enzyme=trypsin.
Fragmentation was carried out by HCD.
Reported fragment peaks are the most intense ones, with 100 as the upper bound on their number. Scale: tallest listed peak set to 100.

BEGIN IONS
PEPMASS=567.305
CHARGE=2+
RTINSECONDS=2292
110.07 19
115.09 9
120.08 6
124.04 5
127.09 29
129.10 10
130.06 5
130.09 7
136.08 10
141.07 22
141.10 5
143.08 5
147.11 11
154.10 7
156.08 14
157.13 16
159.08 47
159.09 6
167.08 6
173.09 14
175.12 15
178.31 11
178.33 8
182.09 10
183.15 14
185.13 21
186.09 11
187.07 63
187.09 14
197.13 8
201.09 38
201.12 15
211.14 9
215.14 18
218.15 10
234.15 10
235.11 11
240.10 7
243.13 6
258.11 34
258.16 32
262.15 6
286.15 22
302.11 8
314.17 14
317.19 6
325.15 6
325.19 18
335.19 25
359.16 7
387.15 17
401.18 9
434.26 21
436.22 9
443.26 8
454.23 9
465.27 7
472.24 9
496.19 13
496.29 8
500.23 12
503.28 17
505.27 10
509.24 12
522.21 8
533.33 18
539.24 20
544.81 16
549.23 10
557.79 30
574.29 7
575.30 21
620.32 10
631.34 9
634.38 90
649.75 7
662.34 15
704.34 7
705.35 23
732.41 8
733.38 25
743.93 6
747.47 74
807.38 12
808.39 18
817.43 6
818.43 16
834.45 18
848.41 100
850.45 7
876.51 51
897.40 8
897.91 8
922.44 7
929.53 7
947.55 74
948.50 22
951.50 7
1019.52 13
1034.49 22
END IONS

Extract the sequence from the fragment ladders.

Neutral precursor mass: 1132.595 Da, from m/z 567.305 at charge 2+.

y ions: C-terminus first, starting mass water plus a proton (19.018):
y1 147.11: +128.09 = K
y2 234.15: +87.04 = S
y3 335.19: +101.04 = T
y4 434.26: +99.07 = V
y5 533.33: +99.07 = V
y6 634.38: +101.05 = T
y7 747.47: +113.09 = L/I
y8 876.51: +129.04 = E
y9 947.55: +71.04 = A
Delta (MH+ - last y): 186.05 = tentatively A + D, or E + G, order unknown

In the b series, reading runs from the N-terminus and begins at a proton (1.007):
b? 187.07: +186.06 = tentatively W, or A + D, or E + G, order unknown
b? 258.11: +71.04 = A
b? 387.15: +129.04 = E
b? 500.23: +113.08 = L/I

Combined: <186.06>AELTVVTSK. These steps give only the mass of each gap. L is written for L/I.

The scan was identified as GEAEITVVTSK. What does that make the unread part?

GE weighs 186.064, for the gap of 186.06.
Calculated mass 1132.598 Da; observed 1132.595 Da.

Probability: 99%
Fragment assignments: {"129.10": "y1-H2O", "130.09": "y1-NH3", "147.11": "y1", "159.08": "a2", "187.07": "b2", "234.15": "y2", "240.10": "b3-H2O", "258.11": "b3", "258.16": "y5-H2O(2+)", "314.17": "int AEI", "335.19": "y3", "359.16": "a4", "387.15": "b4", "434.26": "y4", "465.27": "y9-H2O(2+)", "500.23": "b5", "533.33": "y5", "634.38": "y6", "747.47": "y7", "876.51": "y8", "929.53": "y9-H2O", "947.55": "y9"}